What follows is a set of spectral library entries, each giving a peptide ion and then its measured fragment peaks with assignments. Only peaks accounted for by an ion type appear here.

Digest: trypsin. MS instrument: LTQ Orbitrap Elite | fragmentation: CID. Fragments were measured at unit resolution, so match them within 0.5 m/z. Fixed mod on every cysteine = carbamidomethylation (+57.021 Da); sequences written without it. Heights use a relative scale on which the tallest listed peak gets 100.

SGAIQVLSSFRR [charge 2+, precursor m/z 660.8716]
216.04 16 b3
301.21 9 a4
329.22 12 b4
457.29 11 b5
539.32 11 b6-NH3
548.38 20 y4-NH3
553.52 12 y9++
556.39 26 b6
588.80 8 y10++
635.36 60 y5-NH3
636.45 23 y5-NH3 M+1
652.07 100 parent-H2O++
748.43 70 y6-NH3
749.42 31 y6-NH3 M+1
765.44 20 y6
766.47 11 y6 M+1
1146.67 40 b11
1147.66 17 b11 M+1
Estimated confidence: 0.99